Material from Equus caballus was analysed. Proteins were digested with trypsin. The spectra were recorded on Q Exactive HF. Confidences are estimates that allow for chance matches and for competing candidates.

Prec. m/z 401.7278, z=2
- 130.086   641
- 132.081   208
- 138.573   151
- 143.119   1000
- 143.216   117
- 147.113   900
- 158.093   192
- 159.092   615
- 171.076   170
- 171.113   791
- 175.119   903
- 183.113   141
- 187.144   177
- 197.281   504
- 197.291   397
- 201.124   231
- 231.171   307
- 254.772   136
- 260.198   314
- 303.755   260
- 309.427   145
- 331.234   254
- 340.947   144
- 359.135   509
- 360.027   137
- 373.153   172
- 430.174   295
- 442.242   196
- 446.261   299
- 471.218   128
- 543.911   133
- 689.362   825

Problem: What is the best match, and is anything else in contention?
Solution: LGWDALK (99%)

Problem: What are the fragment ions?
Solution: a(2) 143.119 | y(1) 147.113 | y(6) 689.362 | b(2) 171.113 | y(1)-NH3 130.086 | imm(W) 159.092 | GWD internal 359.135 | y(2) 260.198 | y(4) 446.261 | GWDA internal 430.174 | y(3) 331.234 | WDA internal 373.153